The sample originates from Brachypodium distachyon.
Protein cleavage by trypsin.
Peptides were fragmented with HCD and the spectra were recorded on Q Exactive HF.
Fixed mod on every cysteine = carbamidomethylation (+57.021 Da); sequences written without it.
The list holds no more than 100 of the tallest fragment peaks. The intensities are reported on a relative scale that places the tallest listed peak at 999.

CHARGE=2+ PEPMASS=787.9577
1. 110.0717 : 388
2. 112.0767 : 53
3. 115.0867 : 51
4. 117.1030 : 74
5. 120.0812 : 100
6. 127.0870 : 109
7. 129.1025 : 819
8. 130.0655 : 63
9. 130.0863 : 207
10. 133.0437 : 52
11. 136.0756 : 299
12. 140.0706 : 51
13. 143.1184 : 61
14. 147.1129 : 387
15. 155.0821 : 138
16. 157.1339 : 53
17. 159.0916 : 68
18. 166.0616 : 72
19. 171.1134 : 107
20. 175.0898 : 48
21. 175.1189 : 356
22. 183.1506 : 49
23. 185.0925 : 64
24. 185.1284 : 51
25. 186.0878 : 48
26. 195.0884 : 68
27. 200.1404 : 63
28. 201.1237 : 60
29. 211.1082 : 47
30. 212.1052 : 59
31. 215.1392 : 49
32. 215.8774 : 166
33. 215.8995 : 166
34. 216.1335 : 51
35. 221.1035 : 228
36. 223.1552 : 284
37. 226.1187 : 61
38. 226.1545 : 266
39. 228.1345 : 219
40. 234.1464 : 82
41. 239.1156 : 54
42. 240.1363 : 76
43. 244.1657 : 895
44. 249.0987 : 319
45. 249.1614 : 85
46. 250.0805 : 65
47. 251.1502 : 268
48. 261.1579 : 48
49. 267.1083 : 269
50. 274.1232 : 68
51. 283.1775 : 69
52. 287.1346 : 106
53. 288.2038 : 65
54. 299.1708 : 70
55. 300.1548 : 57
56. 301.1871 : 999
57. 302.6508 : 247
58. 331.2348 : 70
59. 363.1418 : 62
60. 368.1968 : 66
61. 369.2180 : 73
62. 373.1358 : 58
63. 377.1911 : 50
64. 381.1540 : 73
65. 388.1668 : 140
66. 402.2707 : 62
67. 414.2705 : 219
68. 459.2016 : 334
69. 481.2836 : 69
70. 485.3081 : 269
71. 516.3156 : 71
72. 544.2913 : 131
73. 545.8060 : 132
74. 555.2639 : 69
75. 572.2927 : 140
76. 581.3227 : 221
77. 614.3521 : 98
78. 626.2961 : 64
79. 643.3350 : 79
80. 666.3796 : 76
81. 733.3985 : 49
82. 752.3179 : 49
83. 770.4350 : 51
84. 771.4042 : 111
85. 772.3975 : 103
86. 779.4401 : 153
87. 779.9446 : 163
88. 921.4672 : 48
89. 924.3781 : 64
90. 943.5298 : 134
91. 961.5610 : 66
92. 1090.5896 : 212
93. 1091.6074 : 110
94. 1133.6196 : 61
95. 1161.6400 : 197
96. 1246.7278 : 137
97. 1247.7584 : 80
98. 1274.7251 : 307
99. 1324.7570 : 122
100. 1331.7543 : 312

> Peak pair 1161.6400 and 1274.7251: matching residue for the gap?
The separation is 113.0851, consistent with leucine or isoleucine (L/I) at residue mass 113.0841.

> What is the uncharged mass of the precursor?
The calculation (m/z − 1.00728) × 2 returns 1573.901 Da.

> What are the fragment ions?
147.1129 y1 | 244.1657 y2 | 301.1871 y3 | 414.2705 y4 | 485.3081 y5 | 614.3521 y6 | 1324.7570 y12 | 251.1502 b2 | 961.5610 b8 | 481.2836 b8^2+ | 1090.5896 b9 | 545.8060 b9^2+ | 1161.6400 b10 | 581.3227 b10^2+ | 1274.7251 b11 | 1331.7543 b12 | 666.3796 b12^2+ | 129.1025 y1-18 | 130.0863 y1-17 | 226.1545 y2-18 | 283.1775 y3-18 | 223.1552 a2 | 1246.7278 a11 | 779.4401 precursor-17^2+ | 127.0870 int(GP-28) | 143.1184 int(LG-28) | 155.0821 int(GP) | 157.1339 int(AL-28) | 171.1134 int(LG) | 185.1284 int(AL) | 110.0717 immonium H | 779.9446 precursor-17^2+ 13C

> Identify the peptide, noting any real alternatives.
1. HIVNREVIEALGPK (99%)